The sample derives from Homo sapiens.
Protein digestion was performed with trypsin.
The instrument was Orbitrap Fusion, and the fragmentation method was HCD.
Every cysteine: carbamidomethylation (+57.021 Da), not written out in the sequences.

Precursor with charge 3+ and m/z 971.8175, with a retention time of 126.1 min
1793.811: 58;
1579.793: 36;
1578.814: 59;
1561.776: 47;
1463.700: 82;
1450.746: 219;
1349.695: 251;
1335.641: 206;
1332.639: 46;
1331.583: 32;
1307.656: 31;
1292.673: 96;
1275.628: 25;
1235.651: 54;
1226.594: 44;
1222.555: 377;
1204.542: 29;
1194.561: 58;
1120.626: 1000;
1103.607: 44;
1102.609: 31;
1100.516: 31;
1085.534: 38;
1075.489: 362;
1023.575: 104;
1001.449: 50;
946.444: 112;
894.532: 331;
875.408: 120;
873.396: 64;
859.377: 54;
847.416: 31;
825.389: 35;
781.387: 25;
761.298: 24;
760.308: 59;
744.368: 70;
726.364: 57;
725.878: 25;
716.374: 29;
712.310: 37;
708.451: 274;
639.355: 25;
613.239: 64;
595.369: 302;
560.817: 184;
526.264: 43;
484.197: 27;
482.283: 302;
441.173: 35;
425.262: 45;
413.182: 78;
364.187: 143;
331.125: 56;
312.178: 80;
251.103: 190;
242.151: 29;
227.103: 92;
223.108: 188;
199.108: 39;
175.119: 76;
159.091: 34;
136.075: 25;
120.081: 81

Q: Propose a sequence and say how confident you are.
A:
- SYLVGSHMAEFLQTGGDPEWLLGLHR [near certain, 99%]

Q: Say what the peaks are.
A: 175.119: y1 | 312.178: y2 | 425.262: y3 | 482.283: y4 | 595.369: y5 | 708.451: y6 | 894.532: y7 | 1023.575: y8 | 1120.626: y9 | 560.817: y9(2+) | 1235.651: y10 | 1292.673: y11 | 1349.695: y12 | 1450.746: y13 | 725.878: y13(2+) | 1578.814: y14 | 1085.534: y19(2+) | 1275.628: y23(2+) | 251.103: b2 | 364.187: b3 | 744.368: b7 | 875.408: b8 | 946.444: b9 | 1075.489: b10 | 1222.555: b11 | 1335.641: b12 | 1463.700: b13 | 1793.811: b17 | 1102.609: y9-18 | 1103.607: y9-17 | 1561.776: y14-17 | 781.387: y14-17(2+) | 726.364: b7-18 | 1204.542: b11-18 | 1001.449: b19-18(2+) | 223.108: a2 | 716.374: a7 | 847.416: a8 | 1194.561: a11 | 199.108: int(PE-28) | 227.103: int(PE) | 242.151: int(LQ) | 331.125: int(TGGD) | 413.182: int(PEW) | 526.264: int(PEWL) | 639.355: int(PEWLL) | 120.081: F immonium | 136.075: Y immonium | 159.091: W immonium

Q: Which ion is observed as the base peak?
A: The annotation at m/z 1120.626 is y9, which stands for the last 9 residues (PEWLLGLHR), charge 1+.